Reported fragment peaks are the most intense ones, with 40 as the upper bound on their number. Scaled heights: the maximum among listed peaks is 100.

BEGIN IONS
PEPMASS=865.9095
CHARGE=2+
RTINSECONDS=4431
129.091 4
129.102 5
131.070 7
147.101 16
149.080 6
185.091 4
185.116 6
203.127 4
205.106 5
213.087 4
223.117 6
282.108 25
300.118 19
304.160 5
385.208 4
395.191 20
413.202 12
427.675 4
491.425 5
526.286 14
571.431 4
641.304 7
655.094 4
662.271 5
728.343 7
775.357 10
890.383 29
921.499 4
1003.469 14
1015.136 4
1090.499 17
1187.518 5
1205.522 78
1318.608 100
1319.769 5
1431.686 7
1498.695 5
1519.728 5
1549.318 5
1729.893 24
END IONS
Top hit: DPSILDSLDLNEDER - 0.99
Calculated monoisotopic mass: 1729.8006 Da
Precursor mass error: +2.2 ppm
From protein: Eukaryotic translation initiation factor 2 subunit 1 (EIF2S1, P68102)
Protein positions: 159-173
Residues the ladder does not order: D1-P2, N11-D13, E14-R15
Peaks accounted for:
* 1318.608 = y_11
* 1205.522 = y_10
* 890.383 = y_7
* 282.108 = b_3-H2O
* 395.191 = b_4-H2O
* 300.118 = b_3
* 1090.499 = y_9
* 526.286 = b_5
* 1003.469 = y_8
* 413.202 = b_4
* 775.357 = y_6
* 1431.686 = y_12
* 728.343 = b_7
* 304.160 = y_2
* 1187.518 = y_10-H2O
* 662.271 = y_5
* 213.087 = b_2
* 185.091 = a_2
* 385.208 = a_4

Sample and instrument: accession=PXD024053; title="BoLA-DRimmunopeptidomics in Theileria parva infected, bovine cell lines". The sample comes from Bos taurus. No protease was used to prepare these peptides.